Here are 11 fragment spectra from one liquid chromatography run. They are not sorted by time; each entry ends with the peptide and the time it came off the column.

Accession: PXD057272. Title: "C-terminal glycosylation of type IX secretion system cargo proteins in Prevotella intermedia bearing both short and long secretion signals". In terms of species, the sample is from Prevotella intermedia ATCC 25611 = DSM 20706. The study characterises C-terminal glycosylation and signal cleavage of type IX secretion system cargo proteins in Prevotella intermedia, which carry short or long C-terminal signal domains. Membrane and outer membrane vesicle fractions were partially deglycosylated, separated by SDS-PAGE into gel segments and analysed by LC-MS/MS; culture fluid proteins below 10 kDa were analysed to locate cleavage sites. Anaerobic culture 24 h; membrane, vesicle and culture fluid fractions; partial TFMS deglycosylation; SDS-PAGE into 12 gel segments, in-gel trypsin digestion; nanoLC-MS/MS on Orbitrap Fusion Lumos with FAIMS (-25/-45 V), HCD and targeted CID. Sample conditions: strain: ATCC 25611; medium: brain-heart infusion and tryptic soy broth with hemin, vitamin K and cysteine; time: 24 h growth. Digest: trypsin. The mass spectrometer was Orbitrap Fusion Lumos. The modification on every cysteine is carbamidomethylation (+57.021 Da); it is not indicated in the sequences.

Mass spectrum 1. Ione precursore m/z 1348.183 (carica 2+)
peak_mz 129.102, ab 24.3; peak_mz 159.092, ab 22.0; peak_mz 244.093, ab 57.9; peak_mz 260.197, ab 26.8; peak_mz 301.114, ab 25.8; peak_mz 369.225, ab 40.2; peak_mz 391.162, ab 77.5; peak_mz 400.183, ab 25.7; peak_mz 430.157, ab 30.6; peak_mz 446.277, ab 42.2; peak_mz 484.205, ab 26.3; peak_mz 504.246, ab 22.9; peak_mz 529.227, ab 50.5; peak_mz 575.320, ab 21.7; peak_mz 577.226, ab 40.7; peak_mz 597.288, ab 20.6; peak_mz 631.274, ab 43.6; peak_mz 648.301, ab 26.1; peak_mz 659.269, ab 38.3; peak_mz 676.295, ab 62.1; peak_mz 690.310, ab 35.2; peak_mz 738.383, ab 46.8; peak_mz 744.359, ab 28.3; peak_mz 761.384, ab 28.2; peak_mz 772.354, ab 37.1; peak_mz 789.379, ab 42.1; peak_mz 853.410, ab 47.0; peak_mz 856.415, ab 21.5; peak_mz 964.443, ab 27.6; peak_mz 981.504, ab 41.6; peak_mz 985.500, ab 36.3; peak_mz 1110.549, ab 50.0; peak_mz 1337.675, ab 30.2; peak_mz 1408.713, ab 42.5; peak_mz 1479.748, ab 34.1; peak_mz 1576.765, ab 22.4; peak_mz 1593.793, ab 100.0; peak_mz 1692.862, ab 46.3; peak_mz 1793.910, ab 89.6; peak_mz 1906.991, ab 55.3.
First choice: VGENEFILTVNAANIEKDYEWIK
Confidence in the match: 0.99
Assignments: y2 at 260.197; y3 at 446.277; y4 at 575.320; y5 at 738.383; y6 at 853.410; y7 at 981.504; y8 at 1110.549; y10 at 1337.675; y11 at 1408.713; y12 at 1479.748; y13 at 1593.793; y14 at 1692.862; y15 at 1793.910; y16 at 1906.991; b4 at 400.183; b5 at 529.227; b6 at 676.295; b7 at 789.379; y13-NH3 at 1576.765; b6-NH3 at 659.269; b7-NH3 at 772.354; b9-H2O at 985.500; a2 at 129.102; a6 at 648.301; a7 at 761.384; int(EN) at 244.093; int(GEN) at 301.114; int(NEF) at 391.162; int(GENE) at 430.157; int(NEFI) at 504.246; W immonium at 159.092
Elution time: 51.8 minutes

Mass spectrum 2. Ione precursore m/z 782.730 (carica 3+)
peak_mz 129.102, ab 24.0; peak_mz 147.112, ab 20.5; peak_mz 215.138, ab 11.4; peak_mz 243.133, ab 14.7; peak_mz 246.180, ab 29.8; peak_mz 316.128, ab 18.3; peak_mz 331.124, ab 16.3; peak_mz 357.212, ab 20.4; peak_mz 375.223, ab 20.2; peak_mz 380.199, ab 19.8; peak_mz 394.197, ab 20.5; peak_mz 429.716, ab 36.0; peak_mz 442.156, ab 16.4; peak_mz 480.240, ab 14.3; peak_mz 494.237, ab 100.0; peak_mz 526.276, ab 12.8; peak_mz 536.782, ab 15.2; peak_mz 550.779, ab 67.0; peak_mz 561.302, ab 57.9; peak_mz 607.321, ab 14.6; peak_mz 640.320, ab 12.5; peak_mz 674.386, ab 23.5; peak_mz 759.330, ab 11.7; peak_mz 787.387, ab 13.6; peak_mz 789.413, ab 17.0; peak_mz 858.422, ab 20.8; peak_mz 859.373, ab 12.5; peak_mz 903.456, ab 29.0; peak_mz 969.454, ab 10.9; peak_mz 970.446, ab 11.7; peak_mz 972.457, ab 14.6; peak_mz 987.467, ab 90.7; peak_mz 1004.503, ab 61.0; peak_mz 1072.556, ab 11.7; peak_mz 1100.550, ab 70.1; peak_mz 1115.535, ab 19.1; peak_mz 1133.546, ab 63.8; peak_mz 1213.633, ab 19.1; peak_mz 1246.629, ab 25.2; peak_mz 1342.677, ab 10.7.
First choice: KPYHNFAELLETNDIWEVK
Confidence in the match: 0.99
Assignments: y1 at 147.112; y2 at 246.180; y3 at 375.223; y4 at 561.302; y5 at 674.386; y6 at 789.413; y7 at 903.456; y8 at 1004.503; y9 at 1133.546; y10 at 1246.629; b4 at 526.276; b5 at 640.320; b6 at 787.387; b6 2+ at 394.197; b7 at 858.422; b7 2+ at 429.716; b8 at 987.467; b8 2+ at 494.237; b9 at 1100.550; b9 2+ at 550.779; b10 at 1213.633; b10 2+ at 607.321; b11 at 1342.677; y1-H2O at 129.102; y3-H2O at 357.212; y9-H2O at 1115.535; b8-H2O at 969.454; b8-NH3 at 970.446; a9 at 1072.556; int(EL-CO) at 215.138; int(EL) at 243.133; int(WE) at 316.128; int(TND) at 331.124
Elution time: 45.6 minutes

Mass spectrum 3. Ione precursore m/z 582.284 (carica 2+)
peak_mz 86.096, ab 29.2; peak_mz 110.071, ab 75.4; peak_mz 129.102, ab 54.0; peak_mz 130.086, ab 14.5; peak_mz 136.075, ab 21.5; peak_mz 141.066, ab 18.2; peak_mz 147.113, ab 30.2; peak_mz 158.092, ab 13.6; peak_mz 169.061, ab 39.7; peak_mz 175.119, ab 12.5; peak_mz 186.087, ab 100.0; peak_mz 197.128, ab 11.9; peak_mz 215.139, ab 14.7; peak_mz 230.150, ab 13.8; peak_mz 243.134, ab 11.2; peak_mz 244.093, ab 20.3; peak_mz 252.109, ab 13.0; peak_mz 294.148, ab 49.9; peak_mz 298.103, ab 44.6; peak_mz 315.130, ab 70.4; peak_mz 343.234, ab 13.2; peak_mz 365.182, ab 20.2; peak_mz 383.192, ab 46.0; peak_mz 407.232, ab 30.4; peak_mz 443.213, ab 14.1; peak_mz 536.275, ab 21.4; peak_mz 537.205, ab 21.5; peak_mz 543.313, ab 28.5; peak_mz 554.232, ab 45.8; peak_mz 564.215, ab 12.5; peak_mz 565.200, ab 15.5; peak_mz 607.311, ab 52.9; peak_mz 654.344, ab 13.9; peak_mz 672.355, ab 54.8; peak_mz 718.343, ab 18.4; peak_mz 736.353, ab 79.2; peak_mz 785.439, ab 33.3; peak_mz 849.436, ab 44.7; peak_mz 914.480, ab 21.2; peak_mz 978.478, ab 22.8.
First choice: ANELEAEIM(ox)K
Confidence in the match: 0.99
Assignments: y1 at 147.113; y2 at 294.148; y3 at 407.232; y4 at 536.275; y5 at 607.311; y6 at 736.353; y7 at 849.436; y8 at 978.478; b2 at 186.087; b3 at 315.130; y1-H2O at 129.102; y1-NH3 at 130.086; y2-CH4SO at 230.150; y3-CH4SO at 343.234; y5-CH4SO at 543.313; y6-CH4SO at 672.355; y6-H2O at 718.343; y7-CH4SO at 785.439; y8-CH4SO at 914.480; b2-NH3 at 169.061; b3-NH3 at 298.103; a2 at 158.092; int(EL-CO) at 215.139; int(EL) at 243.134; int(NE) at 244.093; int(ELEA) at 443.213; L/I immonium at 86.096
Elution time: 29.3 minutes

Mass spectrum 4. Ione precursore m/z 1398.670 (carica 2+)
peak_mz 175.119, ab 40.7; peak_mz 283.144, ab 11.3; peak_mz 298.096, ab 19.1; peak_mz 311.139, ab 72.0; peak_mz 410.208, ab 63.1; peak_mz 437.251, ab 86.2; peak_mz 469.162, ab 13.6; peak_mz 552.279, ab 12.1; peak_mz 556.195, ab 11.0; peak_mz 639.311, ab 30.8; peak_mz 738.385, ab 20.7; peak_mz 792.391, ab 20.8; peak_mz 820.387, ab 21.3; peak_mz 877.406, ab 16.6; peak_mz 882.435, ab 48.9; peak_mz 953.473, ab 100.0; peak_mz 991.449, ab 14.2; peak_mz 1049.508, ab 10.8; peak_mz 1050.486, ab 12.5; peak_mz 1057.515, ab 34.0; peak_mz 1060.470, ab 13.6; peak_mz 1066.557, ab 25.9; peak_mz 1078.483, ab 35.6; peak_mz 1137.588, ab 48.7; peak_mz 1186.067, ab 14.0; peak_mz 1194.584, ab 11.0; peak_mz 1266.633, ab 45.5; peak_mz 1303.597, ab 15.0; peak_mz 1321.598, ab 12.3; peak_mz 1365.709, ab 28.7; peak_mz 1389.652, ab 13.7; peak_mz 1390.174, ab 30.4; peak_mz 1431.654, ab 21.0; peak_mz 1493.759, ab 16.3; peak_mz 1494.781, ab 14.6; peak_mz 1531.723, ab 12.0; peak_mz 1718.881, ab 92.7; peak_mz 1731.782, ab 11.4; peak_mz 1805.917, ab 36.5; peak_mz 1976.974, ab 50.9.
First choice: YFVICHGNSPQQVEAIAGSVSDYVR
Confidence in the match: 0.99
Assignments: y1 at 175.119; y3 at 437.251; y4 at 552.279; y5 at 639.311; y6 at 738.385; y8 at 882.435; y9 at 953.473; y10 at 1066.557; y11 at 1137.588; y12 at 1266.633; y13 at 1365.709; y14 at 1493.759; y16 at 1718.881; y17 at 1805.917; y19 at 1976.974; y20 2+ at 1057.515; b2 at 311.139; b3 at 410.208; b6 at 820.387; b7 at 877.406; b8 at 991.449; b9 at 1078.483; b11 at 1303.597; b12 at 1431.654; b9-H2O at 1060.470; a2 at 283.144; a6 at 792.391; a9 at 1050.486; precursor-NH3 2+ at 1390.174; int(CH) at 298.096; int(CHGN) at 469.162
Elution time: 45.6 minutes

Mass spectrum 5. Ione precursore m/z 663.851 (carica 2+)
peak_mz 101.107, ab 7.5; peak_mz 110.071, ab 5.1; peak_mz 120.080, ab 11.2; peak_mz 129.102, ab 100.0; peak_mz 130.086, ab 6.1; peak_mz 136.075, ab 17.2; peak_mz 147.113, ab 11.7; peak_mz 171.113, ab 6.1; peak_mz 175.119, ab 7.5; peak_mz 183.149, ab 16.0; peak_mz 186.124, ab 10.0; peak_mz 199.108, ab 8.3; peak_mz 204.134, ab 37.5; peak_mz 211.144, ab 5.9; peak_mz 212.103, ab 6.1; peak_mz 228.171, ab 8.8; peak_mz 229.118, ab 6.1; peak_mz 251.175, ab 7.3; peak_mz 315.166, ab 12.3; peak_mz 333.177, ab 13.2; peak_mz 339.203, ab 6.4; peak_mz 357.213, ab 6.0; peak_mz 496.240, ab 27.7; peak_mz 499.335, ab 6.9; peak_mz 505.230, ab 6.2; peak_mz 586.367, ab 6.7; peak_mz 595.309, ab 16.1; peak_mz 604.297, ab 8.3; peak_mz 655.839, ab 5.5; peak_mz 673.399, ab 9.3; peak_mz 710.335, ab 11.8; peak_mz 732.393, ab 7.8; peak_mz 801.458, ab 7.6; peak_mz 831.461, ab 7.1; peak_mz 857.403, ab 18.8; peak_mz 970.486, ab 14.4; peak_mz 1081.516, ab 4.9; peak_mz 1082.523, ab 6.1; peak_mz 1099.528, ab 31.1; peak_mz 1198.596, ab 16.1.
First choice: KVELFDVYEGK
Confidence in the match: 0.99
Assignments: y1 at 147.113; y2 at 204.134; y3 at 333.177; y4 at 496.240; y5 at 595.309; y6 at 710.335; y7 at 857.403; y8 at 970.486; y9 at 1099.528; y10 at 1198.596; b2 at 228.171; b3 at 357.213; b6 at 732.393; b7 at 831.461; y1-H2O at 129.102; y1-NH3 at 130.086; y2-H2O at 186.124; y3-H2O at 315.166; y9-H2O at 1081.516; b2-NH3 at 211.144; b3-H2O at 339.203; a1 at 101.107; int(VE) at 229.118; int(ELFD) at 505.230; F immonium at 120.080; Y immonium at 136.075; y9-H2O 13C at 1082.523
Elution time: 35.8 minutes

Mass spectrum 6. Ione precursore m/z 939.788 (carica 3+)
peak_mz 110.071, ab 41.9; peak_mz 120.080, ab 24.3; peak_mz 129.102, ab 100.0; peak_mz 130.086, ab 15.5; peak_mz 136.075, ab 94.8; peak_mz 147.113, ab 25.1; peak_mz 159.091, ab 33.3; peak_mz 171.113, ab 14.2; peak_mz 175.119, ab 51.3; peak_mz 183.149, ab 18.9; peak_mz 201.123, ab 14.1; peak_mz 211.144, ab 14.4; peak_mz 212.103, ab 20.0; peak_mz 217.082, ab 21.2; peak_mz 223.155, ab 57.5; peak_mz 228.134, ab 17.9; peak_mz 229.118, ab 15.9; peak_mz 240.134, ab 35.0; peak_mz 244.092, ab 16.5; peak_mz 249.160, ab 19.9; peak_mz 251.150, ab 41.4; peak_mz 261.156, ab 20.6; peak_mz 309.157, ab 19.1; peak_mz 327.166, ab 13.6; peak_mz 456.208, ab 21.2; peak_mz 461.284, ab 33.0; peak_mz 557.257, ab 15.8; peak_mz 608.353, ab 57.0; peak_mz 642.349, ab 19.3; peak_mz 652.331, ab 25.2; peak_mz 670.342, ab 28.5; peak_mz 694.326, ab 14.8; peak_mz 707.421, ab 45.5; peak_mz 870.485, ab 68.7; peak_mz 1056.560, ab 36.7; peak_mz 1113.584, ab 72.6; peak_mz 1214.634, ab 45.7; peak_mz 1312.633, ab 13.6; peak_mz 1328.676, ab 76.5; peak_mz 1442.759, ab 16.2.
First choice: (pyro)-QKSETISTQDM(ox)QLNTGWYVFGTKR
Confidence in the match: 0.99
Assignments: y1 at 175.119; y4 at 461.284; y5 at 608.353; y6 at 707.421; y7 at 870.485; y8 at 1056.560; y9 at 1113.584; y10 at 1214.634; y11 at 1328.676; b2 at 240.134; b3 at 327.166; b4 at 456.208; b5 at 557.257; b6 at 670.342; b3-H2O at 309.157; b6-H2O at 652.331; a6 at 642.349; int(IS) at 201.123; int(SE) at 217.082; int(LN) at 228.134; int(QD) at 244.092; F immonium at 120.080; Y immonium at 136.075; W immonium at 159.091
Elution time: 41.6 minutes

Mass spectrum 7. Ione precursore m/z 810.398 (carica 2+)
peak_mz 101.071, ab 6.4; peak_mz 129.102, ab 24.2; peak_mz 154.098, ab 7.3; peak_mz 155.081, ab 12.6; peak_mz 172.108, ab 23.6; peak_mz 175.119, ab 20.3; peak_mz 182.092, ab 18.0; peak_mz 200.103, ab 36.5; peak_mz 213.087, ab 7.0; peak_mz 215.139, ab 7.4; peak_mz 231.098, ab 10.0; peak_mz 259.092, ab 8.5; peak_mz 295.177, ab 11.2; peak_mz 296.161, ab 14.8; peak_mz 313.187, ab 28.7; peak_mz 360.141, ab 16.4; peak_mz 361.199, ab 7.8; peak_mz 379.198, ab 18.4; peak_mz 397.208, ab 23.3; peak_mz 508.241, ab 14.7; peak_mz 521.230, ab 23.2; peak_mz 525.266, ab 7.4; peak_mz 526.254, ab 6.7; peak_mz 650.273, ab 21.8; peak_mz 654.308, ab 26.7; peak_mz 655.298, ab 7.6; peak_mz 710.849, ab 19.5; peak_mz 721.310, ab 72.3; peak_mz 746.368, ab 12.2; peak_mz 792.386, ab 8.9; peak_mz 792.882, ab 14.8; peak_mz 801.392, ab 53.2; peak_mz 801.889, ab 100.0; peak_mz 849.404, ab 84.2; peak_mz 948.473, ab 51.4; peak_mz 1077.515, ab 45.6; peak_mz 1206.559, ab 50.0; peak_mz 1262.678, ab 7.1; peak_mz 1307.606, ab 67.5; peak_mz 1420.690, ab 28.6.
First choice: QALTEEVKAECWR
Confidence in the match: 0.99
Assignments: y1 at 175.119; y2 at 361.199; y3 at 521.230; y4 at 650.273; y5 at 721.310; y6 at 849.404; y7 at 948.473; y8 at 1077.515; y9 at 1206.559; y10 at 1307.606; y10 2+ at 654.308; y11 at 1420.690; y11 2+ at 710.849; y12 2+ at 746.368; b2 at 200.103; b3 at 313.187; b2-H2O at 182.092; b3-H2O at 295.177; b3-NH3 at 296.161; b4-NH3 at 397.208; b5-H2O at 525.266; b5-NH3 at 526.254; b6-NH3 at 655.298; a1 at 101.071; a2 at 172.108; precursor-H2O 2+ at 801.392; precursor-NH3 2+ at 801.889; int(TE-H2O) at 213.087; int(LT) at 215.139; int(TE) at 231.098; int(EE) at 259.092; int(TEE) at 360.141
Elution time: 30.7 minutes

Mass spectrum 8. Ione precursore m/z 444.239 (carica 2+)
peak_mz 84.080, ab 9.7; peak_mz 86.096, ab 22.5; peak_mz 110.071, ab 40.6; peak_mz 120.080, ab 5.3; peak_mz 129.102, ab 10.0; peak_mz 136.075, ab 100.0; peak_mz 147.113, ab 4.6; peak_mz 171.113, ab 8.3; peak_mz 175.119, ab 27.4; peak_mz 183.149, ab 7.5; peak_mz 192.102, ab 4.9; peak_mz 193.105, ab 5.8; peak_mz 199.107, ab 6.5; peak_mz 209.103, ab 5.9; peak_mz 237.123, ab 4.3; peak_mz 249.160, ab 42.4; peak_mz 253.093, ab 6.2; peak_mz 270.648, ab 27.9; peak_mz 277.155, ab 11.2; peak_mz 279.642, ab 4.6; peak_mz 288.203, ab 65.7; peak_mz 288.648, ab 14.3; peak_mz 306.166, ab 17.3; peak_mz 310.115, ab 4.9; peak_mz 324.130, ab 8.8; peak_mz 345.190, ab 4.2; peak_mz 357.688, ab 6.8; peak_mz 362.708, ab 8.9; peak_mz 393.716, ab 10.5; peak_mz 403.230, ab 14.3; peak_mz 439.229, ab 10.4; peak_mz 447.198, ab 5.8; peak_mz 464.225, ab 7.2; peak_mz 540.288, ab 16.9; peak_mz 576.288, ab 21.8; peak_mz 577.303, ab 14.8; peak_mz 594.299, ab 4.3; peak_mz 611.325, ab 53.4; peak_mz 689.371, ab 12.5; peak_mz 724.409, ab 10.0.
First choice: YLAHDIR
Confidence in the match: 0.99
Assignments: y1 at 175.119; y2 at 288.203; y3 at 403.230; y4 at 540.288; y4 2+ at 270.648; y5 at 611.325; y5 2+ at 306.166; y6 at 724.409; y6 2+ at 362.708; b2 at 277.155; y5-NH3 at 594.299; a2 at 249.160; int(AH) at 209.103; int(HD) at 253.093; int(AHD) at 324.130; L/I immonium at 86.096; H immonium at 110.071; Y immonium at 136.075
Elution time: 22.4 minutes

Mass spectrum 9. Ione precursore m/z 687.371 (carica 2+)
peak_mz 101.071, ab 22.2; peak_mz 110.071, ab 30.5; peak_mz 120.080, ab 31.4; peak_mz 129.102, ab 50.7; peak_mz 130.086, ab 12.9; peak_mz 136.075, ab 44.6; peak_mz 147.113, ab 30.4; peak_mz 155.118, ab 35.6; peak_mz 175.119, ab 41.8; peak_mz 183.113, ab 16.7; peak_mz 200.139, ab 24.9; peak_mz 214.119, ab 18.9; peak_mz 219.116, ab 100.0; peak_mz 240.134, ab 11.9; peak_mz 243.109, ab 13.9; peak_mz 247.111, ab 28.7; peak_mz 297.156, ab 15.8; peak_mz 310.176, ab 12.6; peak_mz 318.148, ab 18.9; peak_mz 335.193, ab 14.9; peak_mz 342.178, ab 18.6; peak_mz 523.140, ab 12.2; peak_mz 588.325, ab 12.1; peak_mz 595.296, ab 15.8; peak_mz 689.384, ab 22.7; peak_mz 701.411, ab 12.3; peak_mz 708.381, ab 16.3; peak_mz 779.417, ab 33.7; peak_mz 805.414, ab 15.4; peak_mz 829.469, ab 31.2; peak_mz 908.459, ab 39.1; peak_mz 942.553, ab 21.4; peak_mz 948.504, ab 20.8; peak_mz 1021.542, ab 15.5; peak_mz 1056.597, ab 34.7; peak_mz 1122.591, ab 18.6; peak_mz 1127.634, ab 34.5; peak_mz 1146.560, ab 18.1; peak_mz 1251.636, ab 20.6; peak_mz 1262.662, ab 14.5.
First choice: M(ox)VANLQLNLWR
Confidence in the match: 0.99
Assignments: y1 at 175.119; y4 at 588.325; y5 at 701.411; y6 at 829.469; y7 at 942.553; y8 at 1056.597; y9 at 1127.634; b2 at 247.111; b3 at 318.148; b2-CH4SO at 183.113; a2 at 219.116; Q immonium at 101.071
Elution time: 44.9 minutes

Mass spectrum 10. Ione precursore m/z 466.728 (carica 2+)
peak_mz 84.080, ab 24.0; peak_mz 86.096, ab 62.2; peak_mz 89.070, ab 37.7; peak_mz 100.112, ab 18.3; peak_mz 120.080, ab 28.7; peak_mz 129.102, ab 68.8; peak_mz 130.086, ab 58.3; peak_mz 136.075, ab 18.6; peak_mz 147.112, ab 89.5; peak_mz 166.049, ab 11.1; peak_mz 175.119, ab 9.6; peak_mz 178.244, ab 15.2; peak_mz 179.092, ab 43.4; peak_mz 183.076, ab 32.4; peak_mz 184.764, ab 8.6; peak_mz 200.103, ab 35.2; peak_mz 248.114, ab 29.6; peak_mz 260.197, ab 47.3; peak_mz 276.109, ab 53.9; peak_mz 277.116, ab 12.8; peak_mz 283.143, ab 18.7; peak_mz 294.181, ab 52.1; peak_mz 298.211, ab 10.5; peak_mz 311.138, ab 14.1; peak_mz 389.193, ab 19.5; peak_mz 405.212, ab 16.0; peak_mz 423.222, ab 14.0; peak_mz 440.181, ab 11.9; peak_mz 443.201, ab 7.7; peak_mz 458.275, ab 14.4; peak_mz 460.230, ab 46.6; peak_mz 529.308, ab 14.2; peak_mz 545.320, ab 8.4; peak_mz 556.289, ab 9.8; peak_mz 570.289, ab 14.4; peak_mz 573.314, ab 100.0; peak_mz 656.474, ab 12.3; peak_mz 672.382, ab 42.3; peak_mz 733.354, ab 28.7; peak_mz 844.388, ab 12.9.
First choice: AQYFEFK
Confidence in the match: 0.99
Assignments: y1 at 147.112; y2 at 294.181; y3 at 423.222; y4 at 570.289; y5 at 733.354; b2 at 200.103; y1-H2O at 129.102; y1-NH3 at 130.086; y3-H2O at 405.212; y6-NH3 at 844.388; b2-NH3 at 183.076; int(YFE) at 440.181; K-NH3 immonium at 84.080; F immonium at 120.080; Y immonium at 136.075
Elution time: 33.8 minutes

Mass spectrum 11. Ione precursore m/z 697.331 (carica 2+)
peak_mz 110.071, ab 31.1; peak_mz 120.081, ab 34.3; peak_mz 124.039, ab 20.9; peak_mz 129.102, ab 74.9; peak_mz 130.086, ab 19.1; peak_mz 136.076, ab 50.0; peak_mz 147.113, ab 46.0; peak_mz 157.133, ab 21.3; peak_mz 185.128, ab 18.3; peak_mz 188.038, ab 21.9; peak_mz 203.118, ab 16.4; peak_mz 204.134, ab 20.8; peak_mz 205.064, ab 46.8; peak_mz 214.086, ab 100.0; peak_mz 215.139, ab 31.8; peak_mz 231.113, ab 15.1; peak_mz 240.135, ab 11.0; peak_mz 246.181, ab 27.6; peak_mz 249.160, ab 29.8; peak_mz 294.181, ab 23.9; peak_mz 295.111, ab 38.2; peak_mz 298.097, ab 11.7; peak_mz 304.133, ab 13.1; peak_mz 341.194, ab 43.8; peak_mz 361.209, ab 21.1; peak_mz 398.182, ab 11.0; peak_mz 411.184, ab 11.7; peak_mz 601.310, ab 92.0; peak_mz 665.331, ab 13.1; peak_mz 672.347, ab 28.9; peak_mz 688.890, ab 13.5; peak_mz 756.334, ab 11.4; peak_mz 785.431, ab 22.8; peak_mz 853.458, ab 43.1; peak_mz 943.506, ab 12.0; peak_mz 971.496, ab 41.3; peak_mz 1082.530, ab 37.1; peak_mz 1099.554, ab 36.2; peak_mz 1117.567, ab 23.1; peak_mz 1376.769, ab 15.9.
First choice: FM(ox)QGELAPYHGK
Confidence in the match: 0.99
Assignments: y1 at 147.113; y2 at 204.134; y3 at 341.194; y5 at 601.310; y6 at 672.347; y7 at 785.431; y9 at 971.496; y10 at 1099.554; b2 at 295.111; y1-H2O at 129.102; y1-NH3 at 130.086; y10-NH3 at 1082.530; b2-CH4SO at 231.113; precursor-CH4SO 2+ at 665.331; int(LA-CO) at 157.133; int(LA) at 185.128; int(PYH) at 398.182; H immonium at 110.071; F immonium at 120.081; Y immonium at 136.076
Elution time: 25.4 minutes